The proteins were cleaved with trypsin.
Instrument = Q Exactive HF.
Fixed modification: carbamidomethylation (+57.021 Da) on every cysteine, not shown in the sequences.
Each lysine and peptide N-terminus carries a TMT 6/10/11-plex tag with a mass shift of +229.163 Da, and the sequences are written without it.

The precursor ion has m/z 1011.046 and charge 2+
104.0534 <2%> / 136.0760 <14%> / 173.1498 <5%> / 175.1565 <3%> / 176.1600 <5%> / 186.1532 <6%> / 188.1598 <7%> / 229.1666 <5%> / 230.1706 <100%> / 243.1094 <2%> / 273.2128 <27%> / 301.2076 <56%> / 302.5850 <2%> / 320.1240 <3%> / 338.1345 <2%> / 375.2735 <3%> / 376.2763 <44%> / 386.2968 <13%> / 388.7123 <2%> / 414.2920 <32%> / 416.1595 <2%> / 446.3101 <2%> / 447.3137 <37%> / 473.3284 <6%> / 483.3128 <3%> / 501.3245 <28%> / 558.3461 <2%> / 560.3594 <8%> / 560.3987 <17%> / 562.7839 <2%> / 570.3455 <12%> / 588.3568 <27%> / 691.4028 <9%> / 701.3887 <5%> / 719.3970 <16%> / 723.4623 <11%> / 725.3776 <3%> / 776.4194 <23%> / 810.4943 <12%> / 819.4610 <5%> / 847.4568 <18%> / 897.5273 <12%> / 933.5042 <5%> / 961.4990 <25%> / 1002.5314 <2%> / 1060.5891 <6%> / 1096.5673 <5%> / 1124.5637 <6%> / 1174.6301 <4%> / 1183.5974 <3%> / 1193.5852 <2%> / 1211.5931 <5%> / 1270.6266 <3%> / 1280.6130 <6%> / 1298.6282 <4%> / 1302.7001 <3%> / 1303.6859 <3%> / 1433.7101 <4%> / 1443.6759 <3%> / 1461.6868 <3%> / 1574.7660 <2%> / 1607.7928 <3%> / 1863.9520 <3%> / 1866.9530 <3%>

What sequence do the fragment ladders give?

Precursor (2+) at m/z 1011.046: neutral mass 2020.077 Da.

From the C-terminus, the y series, with water plus one proton (19.018) as its origin:
y1 376.2763: +357.2585 = K(+229.16)
y2 447.3137: +71.0374 = A
y3 560.3987: +113.0850 = L/I
y4 723.4623: +163.0636 = Y
y5 810.4943: +87.0320 = S
y6 897.5273: +87.0330 = S
y7 1060.5891: +163.0618 = Y
y8 1174.6301: +114.0410 = N
y? 1302.7001: +128.0700 = a gap that could be Q, or A + G
y? 1607.7928: +305.0927 = a gap that this step does not resolve
Remainder from the last y ion to MH+: 413.29 = a gap that could be A + L/I, after taking off the terminal +229.16

In the b series, reading runs from the N-terminus and begins at a proton (1.007):
b1 301.2076: +300.2003 = A with the terminal +229.16
b2 414.2920: +113.0844 = L/I
b3 501.3245: +87.0325 = S
b4 588.3568: +87.0323 = S
b5 719.3970: +131.0402 = M
b6 776.4194: +57.0224 = G
b7 847.4568: +71.0374 = A
b8 961.4990: +114.0422 = N
b9 1124.5637: +163.0647 = Y
b10 1211.5931: +87.0294 = S
b11 1298.6282: +87.0351 = S
b12 1461.6868: +163.0586 = Y
b13 1574.7660: +113.0792 = L/I
Gap from the last b ion to MH+ - H2O: 428.31 = a gap that could be A + K(+229.16)

The spectrum is assigned to ALSSMGANYSSYLAK, calculated mass 2020.071 Da. Caveat: nothing in these steps tells L from I.

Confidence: confident, 99%
Fragment ions: 230.1706 (whole tag) | 301.2076 (b1) | 376.2763 (y1) | 447.3137 (y2) | 414.2920 (b2) | 501.3245 (b3) | 588.3568 (b4) | 273.2128 (a1) | 961.4990 (b8) | 776.4194 (b6) | 847.4568 (b7) | 560.3987 (y3) | 719.3970 (b5) | 136.0760 (immonium Y) | 386.2968 (a2) | 897.5273 (y6) | 570.3455 (b4-H2O) | 810.4943 (y5) | 723.4623 (y4) | 691.4028 (a5) | 560.3594 (a4) | 473.3284 (a3) | 1060.5891 (y7) | 1280.6130 (b11-H2O) | 1124.5637 (b9) | 819.4610 (a7) | 1096.5673 (a9) | 933.5042 (a8) | 1211.5931 (b10) | 701.3887 (b5-H2O) | 1298.6282 (b11) | 1174.6301 (y8) | 1302.7001 (y10) | 1461.6868 (b12) | 483.3128 (b3-H2O) | 1443.6759 (b12-H2O) | 1270.6266 (a11) | 1607.7928 (y13) | 320.1240 (int YSS-H2O) | 1183.5974 (a10) | 243.1094 (int GAN) | 1574.7660 (b13) | 338.1345 (int YSS) | 1193.5852 (b10-H2O) | 1002.5314 (p-NH3^2+) | 104.0534 (immonium M)